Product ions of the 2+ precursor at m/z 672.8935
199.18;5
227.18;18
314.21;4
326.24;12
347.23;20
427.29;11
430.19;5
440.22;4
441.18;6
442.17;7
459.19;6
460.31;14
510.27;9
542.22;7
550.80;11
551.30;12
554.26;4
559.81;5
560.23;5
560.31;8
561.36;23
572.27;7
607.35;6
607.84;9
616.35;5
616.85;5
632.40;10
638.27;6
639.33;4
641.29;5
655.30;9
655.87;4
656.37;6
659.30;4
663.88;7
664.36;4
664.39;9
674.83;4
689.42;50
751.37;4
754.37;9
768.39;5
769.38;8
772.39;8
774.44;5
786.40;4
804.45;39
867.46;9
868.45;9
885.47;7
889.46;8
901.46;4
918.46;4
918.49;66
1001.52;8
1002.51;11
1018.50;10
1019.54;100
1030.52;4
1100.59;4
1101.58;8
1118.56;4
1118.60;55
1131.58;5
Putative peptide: LLVTNDGATILSK
How sure: 0.99
Other candidates: none in contention
Modified residues: none | Elemental formula: C59H105N15O20 | Error: +4.8 ppm | Intensity explained: 78% | Bond coverage: 10 of 12 | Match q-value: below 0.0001 | Precursor neutral mass: 1343.772 Da | Order not fixed by the main ion series: L11-K13
Annotated peaks:
199.18 a2
227.18 b2
314.21 LVT internal
326.24 b3
347.23 y3
427.29 b4
430.19 VTND internal
460.31 y4
510.27 y10^2
550.80 y11-18^2
551.30 y11-18^2 isotope
559.81 y11^2
561.36 y5
607.35 y12-18^2
607.84 y12-17^2
616.35 y12^2
616.85 y12^2 isotope
632.40 y6
639.33 b6-17
656.37 b6
663.88 parent-18^2
664.39 parent-17^2
689.42 y7
804.45 y8
867.46 b9-18
868.45 b9-17
885.47 b9
901.46 y9-17
918.49 y9
1001.52 y10-18
1002.51 y10-17
1019.54 y10
1100.59 y11-18
1101.58 y11-17
1118.60 y11

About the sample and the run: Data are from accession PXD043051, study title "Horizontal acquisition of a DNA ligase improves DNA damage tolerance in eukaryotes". The sample was prepared from Adineta vaga. Sample conditions: material: whole animal soluble protein extract. Proteolysis: trypsin. For these measurements the instrument was timsTOF Pro.